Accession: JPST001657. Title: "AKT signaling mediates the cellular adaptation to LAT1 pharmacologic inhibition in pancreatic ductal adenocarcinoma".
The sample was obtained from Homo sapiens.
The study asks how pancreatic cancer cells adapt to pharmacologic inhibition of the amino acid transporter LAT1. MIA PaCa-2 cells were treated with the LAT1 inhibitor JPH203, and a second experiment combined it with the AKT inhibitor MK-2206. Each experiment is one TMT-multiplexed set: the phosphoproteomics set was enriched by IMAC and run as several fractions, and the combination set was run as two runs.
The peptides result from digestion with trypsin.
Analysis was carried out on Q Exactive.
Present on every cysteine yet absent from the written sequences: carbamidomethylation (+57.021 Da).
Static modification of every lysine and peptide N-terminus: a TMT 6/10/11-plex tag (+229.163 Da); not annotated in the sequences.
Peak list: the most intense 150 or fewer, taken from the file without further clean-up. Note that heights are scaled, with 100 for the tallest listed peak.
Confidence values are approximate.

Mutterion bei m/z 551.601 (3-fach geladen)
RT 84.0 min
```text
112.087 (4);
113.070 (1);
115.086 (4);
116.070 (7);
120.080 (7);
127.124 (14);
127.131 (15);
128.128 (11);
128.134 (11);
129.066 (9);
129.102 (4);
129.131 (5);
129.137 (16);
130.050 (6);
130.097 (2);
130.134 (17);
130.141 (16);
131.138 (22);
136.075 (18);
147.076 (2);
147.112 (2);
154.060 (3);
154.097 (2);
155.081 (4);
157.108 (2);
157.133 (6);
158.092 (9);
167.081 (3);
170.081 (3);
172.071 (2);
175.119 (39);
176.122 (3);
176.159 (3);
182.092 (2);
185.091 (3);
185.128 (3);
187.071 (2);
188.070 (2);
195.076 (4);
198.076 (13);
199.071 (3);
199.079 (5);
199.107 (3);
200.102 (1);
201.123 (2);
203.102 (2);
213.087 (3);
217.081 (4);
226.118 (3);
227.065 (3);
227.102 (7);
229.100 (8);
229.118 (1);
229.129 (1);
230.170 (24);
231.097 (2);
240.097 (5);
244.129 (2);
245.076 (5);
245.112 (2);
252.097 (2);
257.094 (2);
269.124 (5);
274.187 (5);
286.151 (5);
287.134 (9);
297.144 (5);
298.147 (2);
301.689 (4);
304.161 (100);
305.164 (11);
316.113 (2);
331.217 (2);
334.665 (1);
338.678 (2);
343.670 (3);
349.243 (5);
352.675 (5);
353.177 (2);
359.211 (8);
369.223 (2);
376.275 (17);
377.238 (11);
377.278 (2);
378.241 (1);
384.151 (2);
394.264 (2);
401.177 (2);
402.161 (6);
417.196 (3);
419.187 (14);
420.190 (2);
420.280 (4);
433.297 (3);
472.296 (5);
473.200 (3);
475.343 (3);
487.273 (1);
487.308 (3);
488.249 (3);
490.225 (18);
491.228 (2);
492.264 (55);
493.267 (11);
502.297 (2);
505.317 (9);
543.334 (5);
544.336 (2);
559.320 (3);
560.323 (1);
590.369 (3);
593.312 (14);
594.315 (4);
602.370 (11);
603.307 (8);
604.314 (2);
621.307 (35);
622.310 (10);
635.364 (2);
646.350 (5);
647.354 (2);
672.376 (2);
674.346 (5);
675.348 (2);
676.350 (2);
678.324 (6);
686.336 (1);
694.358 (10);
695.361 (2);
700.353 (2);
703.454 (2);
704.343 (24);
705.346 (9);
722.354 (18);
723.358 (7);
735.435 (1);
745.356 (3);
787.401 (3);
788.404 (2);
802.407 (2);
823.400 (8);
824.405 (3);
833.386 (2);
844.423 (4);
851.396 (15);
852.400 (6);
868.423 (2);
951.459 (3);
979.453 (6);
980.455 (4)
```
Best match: FDETEQALAN[+0.9840]ER (99%)
Intensity explained: 69%; Backbone bonds with an ion: 11 of 11; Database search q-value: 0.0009; Protein: Probable ATP-dependent RNA helicase DDX46 (DDX46, Q7L014); Order not shown by the fragments: none
Peak identities: 175.119 (y1+), 304.161 (y2+), 419.187 (y3+), 490.225 (y4+), 603.307 (y5+), 674.346 (y6+), 802.407 (y7+), 377.238 (b1+), 492.264 (b2+), 621.307 (b3+), 722.354 (b4+), 851.396 (b5+), 979.453 (b6+), 157.108 (y1-H2O+), 158.092 (y1-NH3+), 286.151 (y2-H2O+), 287.134 (y2-NH3+), 401.177 (y3-H2O+), 402.161 (y3-NH3+), 473.200 (y4-NH3+), 704.343 (b4-H2O+), 833.386 (b5-H2O+), 349.243 (a1+), 593.312 (a3+), 694.358 (a4+), 823.400 (a5+), 951.459 (a6+), 157.133 (internal AL-CO), 185.128 (internal AL), 187.071 (internal AN[+0.9840]), 200.102 (internal QA), 203.102 (internal ET-CO), 213.087 (internal ET-H2O), 217.081 (internal DE-CO), 227.065 (internal DE-H2O), 231.097 (internal ET), 245.076 (internal DE), 316.113 (internal AN[+0.9840]E), 112.087 (imm(R-NH3)), 120.080 (imm(F)), 230.170 (cleaved tag), 127.124 (reporter ion), 127.131 (reporter ion), 128.128 (reporter ion), 128.134 (reporter ion), 129.131 (reporter ion), 129.137 (reporter ion), 130.134 (reporter ion), 130.141 (reporter ion), 131.138 (reporter ion), 176.122 (y1+ isotope), 305.164 (y2+ isotope), 378.241 (b1+ isotope), 420.190 (y3+ isotope), 491.228 (y4+ isotope), 493.267 (b2+ isotope), 594.315 (a3+ isotope), 604.314 (y5+ isotope), 622.310 (b3+ isotope), 675.348 (y6+ isotope), 676.350 (y6+ 2nd isotope), 695.361 (a4+ isotope), 705.346 (b4-H2O+ isotope), 723.358 (b4+ isotope), 824.405 (a5+ isotope), 852.400 (b5+ isotope), 980.455 (b6+ isotope)